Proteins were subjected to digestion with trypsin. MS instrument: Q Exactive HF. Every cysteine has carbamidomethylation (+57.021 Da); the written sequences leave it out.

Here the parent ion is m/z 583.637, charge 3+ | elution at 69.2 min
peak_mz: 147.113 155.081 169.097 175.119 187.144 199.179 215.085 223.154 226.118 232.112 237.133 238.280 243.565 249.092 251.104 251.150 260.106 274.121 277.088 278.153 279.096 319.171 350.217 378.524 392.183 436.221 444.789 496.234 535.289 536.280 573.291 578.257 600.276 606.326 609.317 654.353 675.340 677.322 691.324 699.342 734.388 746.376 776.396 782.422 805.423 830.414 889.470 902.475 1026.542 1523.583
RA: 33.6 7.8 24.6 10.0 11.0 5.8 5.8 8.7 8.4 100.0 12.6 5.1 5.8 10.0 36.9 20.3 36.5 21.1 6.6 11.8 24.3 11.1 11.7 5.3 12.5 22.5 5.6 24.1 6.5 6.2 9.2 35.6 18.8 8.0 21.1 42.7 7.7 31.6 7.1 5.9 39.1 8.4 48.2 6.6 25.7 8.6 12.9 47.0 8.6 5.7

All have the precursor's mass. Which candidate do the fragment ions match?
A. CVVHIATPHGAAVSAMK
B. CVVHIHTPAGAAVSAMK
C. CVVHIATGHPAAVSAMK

B, which is CVVHIHTPAGAAVSAMK. For the b and y ions, the match counts are 9 for A, 12 for B and 8 for C.

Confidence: 99%
What each peak is:
147.11: y1
169.10: internal PA
223.15: internal HI-CO
226.12: internal PAG
232.11: a2
237.13: internal VH
251.15: internal HI
260.11: b2
278.15: y2
350.22: internal VHI
436.22: y4
496.23: b4
535.29: y5
606.33: y6
609.32: b5
734.39: y8
746.38: b6
805.42: y9
902.48: y10